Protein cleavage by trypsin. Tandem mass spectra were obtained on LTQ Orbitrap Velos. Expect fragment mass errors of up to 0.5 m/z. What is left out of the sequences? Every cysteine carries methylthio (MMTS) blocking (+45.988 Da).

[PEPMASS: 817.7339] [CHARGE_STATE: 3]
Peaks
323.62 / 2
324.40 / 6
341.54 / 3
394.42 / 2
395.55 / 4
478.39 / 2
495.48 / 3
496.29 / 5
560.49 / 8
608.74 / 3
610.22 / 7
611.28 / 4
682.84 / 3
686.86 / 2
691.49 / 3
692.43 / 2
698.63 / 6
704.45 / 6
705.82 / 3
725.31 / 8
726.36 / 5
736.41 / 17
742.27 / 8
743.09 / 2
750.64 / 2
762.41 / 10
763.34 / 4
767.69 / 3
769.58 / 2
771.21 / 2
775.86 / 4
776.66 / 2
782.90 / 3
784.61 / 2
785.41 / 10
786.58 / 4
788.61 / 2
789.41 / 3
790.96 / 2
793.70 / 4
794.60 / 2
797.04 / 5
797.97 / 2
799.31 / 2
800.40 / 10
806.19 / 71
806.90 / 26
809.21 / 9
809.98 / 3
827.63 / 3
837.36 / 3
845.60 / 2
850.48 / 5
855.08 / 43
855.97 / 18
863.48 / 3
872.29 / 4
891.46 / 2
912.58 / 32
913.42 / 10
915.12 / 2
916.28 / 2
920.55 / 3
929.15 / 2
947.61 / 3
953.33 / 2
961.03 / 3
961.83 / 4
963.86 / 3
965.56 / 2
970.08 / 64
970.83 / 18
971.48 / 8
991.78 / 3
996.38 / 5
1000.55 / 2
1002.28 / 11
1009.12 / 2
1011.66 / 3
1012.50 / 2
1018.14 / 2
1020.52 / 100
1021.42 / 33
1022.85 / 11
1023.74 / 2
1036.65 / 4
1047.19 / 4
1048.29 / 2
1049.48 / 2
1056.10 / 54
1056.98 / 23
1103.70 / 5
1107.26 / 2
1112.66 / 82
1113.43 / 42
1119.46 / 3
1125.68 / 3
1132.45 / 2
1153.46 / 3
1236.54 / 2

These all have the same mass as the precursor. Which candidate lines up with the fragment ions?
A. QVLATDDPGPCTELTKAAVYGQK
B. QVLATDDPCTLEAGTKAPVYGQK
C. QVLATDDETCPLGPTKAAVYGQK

QVLATDDPCTLEAGTKAPVYGQK, candidate B.

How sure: 99%
Peak labels: y19++ (1020.52), y21++ (1112.66), y15++ (806.19), y18++ (970.08), y20++ (1056.10), y16++ (855.08), y17++ (912.58), y21-H2O+++ or y21-NH3+++ (736.41), y7+ (762.41), b7-H2O+ (725.31), y11++ (560.49), y21+++ (742.27), y7+ isotope (763.34), y6+ (691.49), y6+ isotope (692.43)